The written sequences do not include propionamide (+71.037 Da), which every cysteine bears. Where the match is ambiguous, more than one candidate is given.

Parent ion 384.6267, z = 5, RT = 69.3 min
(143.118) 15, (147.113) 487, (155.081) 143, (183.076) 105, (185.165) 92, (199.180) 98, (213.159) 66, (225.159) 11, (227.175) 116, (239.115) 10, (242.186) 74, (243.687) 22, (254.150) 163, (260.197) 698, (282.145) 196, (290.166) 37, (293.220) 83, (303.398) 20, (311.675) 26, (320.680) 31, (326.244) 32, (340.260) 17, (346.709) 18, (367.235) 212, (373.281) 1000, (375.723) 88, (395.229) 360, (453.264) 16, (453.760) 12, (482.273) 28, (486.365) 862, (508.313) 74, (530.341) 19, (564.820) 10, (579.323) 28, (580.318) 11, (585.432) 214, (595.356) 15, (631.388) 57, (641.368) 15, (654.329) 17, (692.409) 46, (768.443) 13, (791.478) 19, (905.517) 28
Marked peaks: 147.113 [y1+]; 290.166 [b5++]; 346.709 [b6++]; 375.723 [y6-H2O++]; 453.264 [b8++]; 530.341 [y4+]; 564.820 [y9++]; 579.323 [b5+]; 631.388 [y5+]; 692.409 [b6+]; 768.443 [y6+]; 791.478 [b7+]; 905.517 [b8+]
Putative peptide: PIRPDIVNFVHTNLRK (99%)
PTMs: none | Elemental formula: C87H143N27O22 | Monoisotopic mass: 1918.0901 Da | Error: +3.6 ppm | Explained intensity: 15% | Bonds covered: 8 of 15 | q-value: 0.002 | Measured neutral mass: 1918.097 Da | Order taken from the database: P1-D5, F9-V10, N13-R15

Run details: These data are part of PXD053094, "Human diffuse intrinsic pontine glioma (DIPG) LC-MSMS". Sampled organism(s): Homo sapiens. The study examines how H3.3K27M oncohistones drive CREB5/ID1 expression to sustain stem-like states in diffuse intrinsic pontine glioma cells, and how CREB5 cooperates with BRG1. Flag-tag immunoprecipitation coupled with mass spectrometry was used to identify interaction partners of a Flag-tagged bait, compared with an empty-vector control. Sample details: material: anti-Flag immunoprecipitate from whole-cell lysate; extract: Flag affinity pull-down, SDS-PAGE gel bands. The proteins were cleaved with trypsin. The instrument in this experiment was Q Exactive HF; ions were fragmented by HCD.